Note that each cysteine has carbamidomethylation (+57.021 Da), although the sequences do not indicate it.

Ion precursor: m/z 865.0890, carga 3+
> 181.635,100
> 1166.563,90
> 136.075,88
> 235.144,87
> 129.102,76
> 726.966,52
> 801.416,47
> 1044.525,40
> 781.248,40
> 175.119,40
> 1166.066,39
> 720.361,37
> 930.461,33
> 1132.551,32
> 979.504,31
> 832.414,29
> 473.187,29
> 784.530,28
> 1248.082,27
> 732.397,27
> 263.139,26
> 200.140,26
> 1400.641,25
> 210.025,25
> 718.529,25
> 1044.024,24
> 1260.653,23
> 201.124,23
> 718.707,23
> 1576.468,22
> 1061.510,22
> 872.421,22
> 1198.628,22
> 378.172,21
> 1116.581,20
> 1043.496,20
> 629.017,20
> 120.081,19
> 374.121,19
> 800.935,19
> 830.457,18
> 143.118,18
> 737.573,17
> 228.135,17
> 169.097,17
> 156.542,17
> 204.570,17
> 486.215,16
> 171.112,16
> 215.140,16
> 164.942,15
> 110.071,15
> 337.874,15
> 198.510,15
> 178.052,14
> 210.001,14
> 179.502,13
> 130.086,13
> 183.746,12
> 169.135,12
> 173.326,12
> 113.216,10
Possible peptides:
* VYDEEVEEQVLKAEAEKAEQEK [good]
Matched intensity: 42% | Backbone bonds with an ion: 9 of 21 | Protein: WASH complex subunit 2 (Washc2, Q6PGL7) | Protein positions: 98-119 | Taxon: Mus musculus
Matched peaks:
m/z 129.102: y1-H2O
m/z 130.086: y1-NH3
m/z 136.075: immonium Y
m/z 235.144: a2
m/z 263.139: b2
m/z 374.121: int. DEE
m/z 378.172: b3
m/z 473.187: int. DEEV
m/z 732.397: y6
m/z 800.935: y14^2+
m/z 979.504: y17^2+
m/z 1043.496: y9-H2O
m/z 1044.024: y18^2+
m/z 1044.525: y18^2+ isotope
m/z 1061.510: y9
m/z 1132.551: y10
m/z 1166.066: y20^2+
m/z 1166.563: y20^2+ isotope
m/z 1260.653: y11

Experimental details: The specimen is from Mus musculus. Experimental condition: material: keratinocytes; genotype: Cre-inducible TurboID-MAP3K1 transgenic. The digest was prepared with trypsin. Instrument and fragmentation method: Orbitrap Eclipse, HCD.